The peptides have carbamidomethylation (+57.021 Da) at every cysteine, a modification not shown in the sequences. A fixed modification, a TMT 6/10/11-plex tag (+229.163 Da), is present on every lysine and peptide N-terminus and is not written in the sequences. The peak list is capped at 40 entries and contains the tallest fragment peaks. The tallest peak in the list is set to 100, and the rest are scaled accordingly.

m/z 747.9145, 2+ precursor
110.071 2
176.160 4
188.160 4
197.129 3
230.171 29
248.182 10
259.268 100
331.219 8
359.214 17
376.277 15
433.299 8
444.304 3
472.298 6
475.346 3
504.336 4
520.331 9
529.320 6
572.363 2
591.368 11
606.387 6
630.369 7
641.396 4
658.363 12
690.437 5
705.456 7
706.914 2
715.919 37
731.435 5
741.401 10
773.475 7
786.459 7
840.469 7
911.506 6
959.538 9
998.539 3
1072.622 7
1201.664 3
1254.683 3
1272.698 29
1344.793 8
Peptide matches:
* ELGEM[+15.9949]VASGK (confidence 0.99)
Molecular formula: C58[13C]8H113N13[15N]2O21S | Calculated mass: 1493.8165 Da | Precursor mass error: -1.4 ppm | Intensity explained: 52% | Cleavages seen: 9 of 9 | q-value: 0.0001 | Species: Bacillus subtilis | Measured neutral mass: 1493.814 Da | Order not shown by the fragments: none
Annotated peaks:
  376.277 y1+
  433.299 y2+
  520.331 y3+
  591.368 y4+
  690.437 y5+
  359.214 b1+
  472.298 b2+
  529.320 b3+
  658.363 b4+
  773.475 y6-CH4SO+
  959.538 y8-CH4SO+
  1072.622 y9-CH4SO+
  741.401 b5-CH4SO+
  840.469 b6-CH4SO+
  911.506 b7-CH4SO+
  998.539 b8-CH4SO+
  331.219 a1+
  444.304 a2+
  630.369 a4+
  715.919 prec-CH4SO++
  230.171 intact tag

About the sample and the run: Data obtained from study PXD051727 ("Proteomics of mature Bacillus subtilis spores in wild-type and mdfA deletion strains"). Taxon: Bacillus subtilis PY79. Sample conditions: strain: PY79; material: mature spores; extract: high pH reversed-phase peptide fraction; fraction: 3. Digest: trypsin. Source instrument: Orbitrap Fusion.